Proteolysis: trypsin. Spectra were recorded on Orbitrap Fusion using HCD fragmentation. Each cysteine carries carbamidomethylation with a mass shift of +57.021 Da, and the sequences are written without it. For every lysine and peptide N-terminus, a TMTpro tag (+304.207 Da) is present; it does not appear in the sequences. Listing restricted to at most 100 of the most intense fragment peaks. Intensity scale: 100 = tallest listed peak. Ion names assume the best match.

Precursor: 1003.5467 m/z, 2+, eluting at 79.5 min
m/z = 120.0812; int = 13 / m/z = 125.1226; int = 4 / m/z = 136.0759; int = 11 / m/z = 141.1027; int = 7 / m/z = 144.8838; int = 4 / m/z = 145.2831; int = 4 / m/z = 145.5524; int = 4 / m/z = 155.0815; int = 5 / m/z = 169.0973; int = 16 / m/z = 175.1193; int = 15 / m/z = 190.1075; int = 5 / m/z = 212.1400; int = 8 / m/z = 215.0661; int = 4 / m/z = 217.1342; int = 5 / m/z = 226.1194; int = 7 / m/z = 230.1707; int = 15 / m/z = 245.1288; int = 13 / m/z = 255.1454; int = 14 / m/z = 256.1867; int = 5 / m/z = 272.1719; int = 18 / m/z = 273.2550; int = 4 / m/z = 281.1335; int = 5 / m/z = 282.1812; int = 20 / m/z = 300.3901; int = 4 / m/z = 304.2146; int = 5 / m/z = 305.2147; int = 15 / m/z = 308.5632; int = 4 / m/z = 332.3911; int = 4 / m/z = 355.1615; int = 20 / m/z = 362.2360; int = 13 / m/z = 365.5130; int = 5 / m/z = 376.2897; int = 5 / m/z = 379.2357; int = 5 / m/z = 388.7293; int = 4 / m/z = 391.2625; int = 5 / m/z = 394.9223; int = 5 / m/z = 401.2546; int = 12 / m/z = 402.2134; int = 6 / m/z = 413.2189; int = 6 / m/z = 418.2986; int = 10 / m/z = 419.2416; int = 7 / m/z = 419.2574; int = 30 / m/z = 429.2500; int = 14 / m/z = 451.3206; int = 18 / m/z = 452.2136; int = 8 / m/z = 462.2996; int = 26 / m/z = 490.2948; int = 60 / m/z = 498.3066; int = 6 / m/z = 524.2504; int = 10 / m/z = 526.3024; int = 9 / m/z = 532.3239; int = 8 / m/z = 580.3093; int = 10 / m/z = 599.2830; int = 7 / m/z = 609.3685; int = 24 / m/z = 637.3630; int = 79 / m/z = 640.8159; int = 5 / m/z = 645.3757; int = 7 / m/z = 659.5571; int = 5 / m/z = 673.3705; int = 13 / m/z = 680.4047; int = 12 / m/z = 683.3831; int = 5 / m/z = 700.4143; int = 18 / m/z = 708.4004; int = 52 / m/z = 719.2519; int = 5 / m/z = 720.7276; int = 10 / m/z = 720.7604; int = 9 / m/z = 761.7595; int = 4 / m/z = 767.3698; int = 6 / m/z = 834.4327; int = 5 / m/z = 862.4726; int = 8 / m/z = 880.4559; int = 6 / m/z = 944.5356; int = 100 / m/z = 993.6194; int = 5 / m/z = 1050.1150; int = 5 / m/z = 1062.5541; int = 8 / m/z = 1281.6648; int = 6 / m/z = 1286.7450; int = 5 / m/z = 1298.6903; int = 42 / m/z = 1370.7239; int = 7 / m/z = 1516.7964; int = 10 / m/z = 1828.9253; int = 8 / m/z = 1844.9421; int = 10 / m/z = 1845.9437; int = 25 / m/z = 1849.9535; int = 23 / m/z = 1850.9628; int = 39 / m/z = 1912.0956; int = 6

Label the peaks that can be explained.
175.1193: y1, 272.1719: y2, 419.2416: y3, 532.3239: y4, 700.4143: y6, 944.5356: y8, 1298.6903: y12, 1516.7964: y14, 362.2360: b1, 419.2574: b2, 490.2948: b3, 637.3630: b4, 708.4004: b5, 862.4726: b7, 1062.5541: b9, 255.1454: y2-NH3, 402.2134: y3-NH3, 683.3831: y6-NH3, 1281.6648: y12-NH3, 391.2625: a2, 462.2996: a3, 609.3685: a4, 680.4047: a5, 141.1027: internal AP-CO, 155.0815: internal PG, 169.0973: internal AP, 217.1342: internal PF-CO, 226.1194: internal APG, 245.1288: internal PF, 282.1812: internal PAL, 355.1615: internal PGAE, 413.2189: internal PFPA, 429.2500: internal FPAL, 452.2136: internal PGAEP, 526.3024: internal PFPAL, 599.2830: internal PGAEPF, 673.3705: internal PFPALF, 120.0812: Imm-F, 305.2147: tag ion

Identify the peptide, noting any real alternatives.
GGAFAPGAEPFPALFPR
Certainty: 0.99

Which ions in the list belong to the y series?
y1, y2, y3, y4, y6, y8, y12 and y14.

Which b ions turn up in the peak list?
b1, b2, b3, b4, b5, b7 and b9.

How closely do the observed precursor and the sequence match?
Theoretical m/z 1003.5446; mass error +2.1 ppm.

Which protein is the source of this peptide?
BCL11 transcription factor B (Bcl11b, A0A0G2JTB3), residues 678 to 694 (shared; other genes: 1).